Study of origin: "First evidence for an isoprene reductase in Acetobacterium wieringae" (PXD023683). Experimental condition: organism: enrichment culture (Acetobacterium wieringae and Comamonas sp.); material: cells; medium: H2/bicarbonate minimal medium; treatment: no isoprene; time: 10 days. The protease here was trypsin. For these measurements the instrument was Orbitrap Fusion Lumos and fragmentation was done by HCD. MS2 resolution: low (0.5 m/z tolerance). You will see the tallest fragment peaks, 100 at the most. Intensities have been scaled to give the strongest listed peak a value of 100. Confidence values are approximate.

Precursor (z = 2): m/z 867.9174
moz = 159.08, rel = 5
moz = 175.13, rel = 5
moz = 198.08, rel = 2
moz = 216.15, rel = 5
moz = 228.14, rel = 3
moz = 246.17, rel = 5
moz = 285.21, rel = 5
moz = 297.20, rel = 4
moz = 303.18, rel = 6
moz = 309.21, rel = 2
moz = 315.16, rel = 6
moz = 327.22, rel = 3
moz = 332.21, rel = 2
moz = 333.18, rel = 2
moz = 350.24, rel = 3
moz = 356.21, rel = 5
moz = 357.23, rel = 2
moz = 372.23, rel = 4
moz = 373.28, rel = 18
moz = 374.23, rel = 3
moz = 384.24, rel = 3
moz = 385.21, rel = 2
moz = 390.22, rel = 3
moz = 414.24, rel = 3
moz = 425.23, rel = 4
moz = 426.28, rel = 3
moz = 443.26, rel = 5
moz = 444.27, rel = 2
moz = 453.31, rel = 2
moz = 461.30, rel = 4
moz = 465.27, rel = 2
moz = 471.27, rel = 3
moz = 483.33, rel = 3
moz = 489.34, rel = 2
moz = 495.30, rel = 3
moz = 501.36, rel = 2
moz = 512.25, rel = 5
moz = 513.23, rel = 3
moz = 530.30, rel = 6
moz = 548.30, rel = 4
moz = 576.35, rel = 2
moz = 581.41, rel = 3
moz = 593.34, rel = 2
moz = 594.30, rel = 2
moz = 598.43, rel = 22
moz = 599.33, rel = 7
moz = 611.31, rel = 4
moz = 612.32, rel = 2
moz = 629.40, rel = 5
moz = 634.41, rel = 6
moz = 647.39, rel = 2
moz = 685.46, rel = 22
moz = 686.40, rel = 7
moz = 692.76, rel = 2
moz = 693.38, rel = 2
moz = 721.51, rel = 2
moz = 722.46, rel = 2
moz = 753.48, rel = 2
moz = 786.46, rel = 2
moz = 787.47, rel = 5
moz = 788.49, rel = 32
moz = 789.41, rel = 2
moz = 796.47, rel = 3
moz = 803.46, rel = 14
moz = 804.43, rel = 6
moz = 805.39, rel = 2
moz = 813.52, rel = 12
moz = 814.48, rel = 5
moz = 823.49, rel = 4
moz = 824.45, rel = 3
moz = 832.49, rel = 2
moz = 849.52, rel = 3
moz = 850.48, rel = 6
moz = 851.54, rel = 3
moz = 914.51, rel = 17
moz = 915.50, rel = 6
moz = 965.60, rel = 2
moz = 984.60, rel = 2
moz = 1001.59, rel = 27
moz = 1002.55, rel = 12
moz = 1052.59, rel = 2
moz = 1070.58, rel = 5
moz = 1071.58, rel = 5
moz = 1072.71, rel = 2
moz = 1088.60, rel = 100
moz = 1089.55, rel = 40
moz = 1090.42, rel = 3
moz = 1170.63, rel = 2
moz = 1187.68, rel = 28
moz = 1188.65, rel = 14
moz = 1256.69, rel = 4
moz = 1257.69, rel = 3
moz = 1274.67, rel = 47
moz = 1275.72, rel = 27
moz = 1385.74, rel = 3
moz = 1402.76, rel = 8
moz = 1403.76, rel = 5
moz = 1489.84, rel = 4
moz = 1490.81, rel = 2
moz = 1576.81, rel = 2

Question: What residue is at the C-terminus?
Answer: It is arginine (R).

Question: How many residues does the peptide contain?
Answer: 17 residues long.

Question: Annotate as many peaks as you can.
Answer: b2+ 159.08; y1+ 175.13; b3-H2O+ 228.14; b3+ 246.17; b4-H2O+ 315.16; b4+ 333.18; y3-NH3+ 356.21; y3+ 373.28; y3+ 13C 374.23; b5-H2O+ 443.26; b5+ 461.30; y4-H2O+ 483.33; y4+ 501.36; b6-H2O+ 530.30; b6+ 548.30; y5-NH3+ 581.41; y5+ 598.43; y5+ 13C 599.33; b7-H2O+ 629.40; b7+ 647.39; y6+ 685.46; y6+ 13C 686.40; y15++ 788.49; y7-NH3+ 796.47; b9-H2O+ 803.46; y7+ 813.52; y7+ 13C 814.48; y8+ 914.51; y8+ 13C 915.50; y9+ 1001.59; y9+ 13C 1002.55; y10-H2O+ 1070.58; y10+ 1088.60; y10+ 13C 1089.55; y11+ 1187.68; y11+ 13C 1188.65; y12-H2O+ 1256.69; y12+ 1274.67; y12+ 13C 1275.72; y13-NH3+ 1385.74; y13+ 1402.76; y13+ 13C 1403.76; y14+ 1489.84; y14+ 13C 1490.81

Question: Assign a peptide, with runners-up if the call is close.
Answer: {"SASSQSVSSTQSPQPTR": "high, 99%"}

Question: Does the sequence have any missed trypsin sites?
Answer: It has none.

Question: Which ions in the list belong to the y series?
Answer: y1, y3, y4, y5, y6, y7, y8, y9, y10, y11, y12, y13, y14 and y15.

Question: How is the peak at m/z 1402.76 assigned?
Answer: Ion y13+ is the peak at m/z 1402.76: the last 13 residues (QSVSSTQSPQPTR), charge 1+.